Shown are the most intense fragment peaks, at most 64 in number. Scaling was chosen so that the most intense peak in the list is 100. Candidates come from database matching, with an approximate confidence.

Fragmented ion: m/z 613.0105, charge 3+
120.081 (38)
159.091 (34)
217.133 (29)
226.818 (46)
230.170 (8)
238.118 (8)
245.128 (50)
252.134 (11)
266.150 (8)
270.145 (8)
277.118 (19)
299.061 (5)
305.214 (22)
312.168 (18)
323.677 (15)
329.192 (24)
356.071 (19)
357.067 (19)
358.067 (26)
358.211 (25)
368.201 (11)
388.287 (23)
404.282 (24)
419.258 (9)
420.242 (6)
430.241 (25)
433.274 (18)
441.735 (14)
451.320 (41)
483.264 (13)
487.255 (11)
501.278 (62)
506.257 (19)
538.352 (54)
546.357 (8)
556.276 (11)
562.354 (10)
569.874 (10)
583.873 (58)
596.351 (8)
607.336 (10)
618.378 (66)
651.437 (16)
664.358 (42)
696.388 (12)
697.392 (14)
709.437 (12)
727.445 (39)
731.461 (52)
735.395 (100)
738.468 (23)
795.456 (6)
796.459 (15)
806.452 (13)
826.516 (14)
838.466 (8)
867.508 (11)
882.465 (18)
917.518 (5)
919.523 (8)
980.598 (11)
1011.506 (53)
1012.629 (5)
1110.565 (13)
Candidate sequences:
1) (tmtpro)-NTSGAFEVLLATPGR (prob. 99%)
Modified residues: a TMTpro tag on the N-terminus
Molecular formula: C75[13C]7H134N20[15N]2O25
Cleavages seen: 10 of 14
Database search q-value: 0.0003
Organism: Bdellovibrio bacteriovorus
Precursor neutral mass: 1836.010 Da
Peak assignments:
120.081 (38) [immonium F]
159.091 (34) [?]
217.133 (29) [?]
226.818 (46) [?]
230.170 (8) [?]
238.118 (8) [?]
245.128 (50) [?]
252.134 (11) [int ATP-H2O]
266.150 (8) [?]
270.145 (8) [int ATP]
277.118 (19) [?]
299.061 (5) [?]
305.214 (22) [intact tag]
312.168 (18) [y3-NH3]
323.677 (15) [?]
329.192 (24) [y3]
356.071 (19) [?]
357.067 (19) [?]
358.067 (26) [?]
358.211 (25) [?]
368.201 (11) [?]
388.287 (23) [?]
404.282 (24) [?]
419.258 (9) [b1]
420.242 (6) [?]
430.241 (25) [y4]
433.274 (18) [?]
441.735 (14) [?]
451.320 (41) [?]
483.264 (13) [y5-H2O]
487.255 (11) [?]
501.278 (62) [y5]
506.257 (19) [?]
538.352 (54) [?]
546.357 (8) [?]
556.276 (11) [?]
562.354 (10) [?]
569.874 (10) [?]
583.873 (58) [?]
596.351 (8) [y6-H2O]
607.336 (10) [b3]
618.378 (66) [?]
651.437 (16) [?]
664.358 (42) [b4]
696.388 (12) [?]
697.392 (14) [?]
709.437 (12) [y7-H2O]
727.445 (39) [y7]
731.461 (52) [?]
735.395 (100) [b5]
738.468 (23) [?]
795.456 (6) [?]
796.459 (15) [?]
806.452 (13) [?]
826.516 (14) [y8]
838.466 (8) [?]
867.508 (11) [?]
882.465 (18) [b6]
917.518 (5) [?]
919.523 (8) [?]
980.598 (11) [?]
1011.506 (53) [b7]
1012.629 (5) [?]
1110.565 (13) [b8]

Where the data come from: This one is from Bdellovibrio bacteriovorus HD100. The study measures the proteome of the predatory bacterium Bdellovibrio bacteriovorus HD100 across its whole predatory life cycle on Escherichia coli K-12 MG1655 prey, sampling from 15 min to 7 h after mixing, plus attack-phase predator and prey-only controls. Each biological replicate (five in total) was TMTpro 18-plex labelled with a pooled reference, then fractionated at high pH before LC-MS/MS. Recorded for this sample: strain: HD100 and K-12 MG1655; material: cell pellet; genotype: wild type; medium: Ca/HEPES buffer. The proteins were cleaved with trypsin. For these measurements the instrument was Orbitrap Fusion Lumos.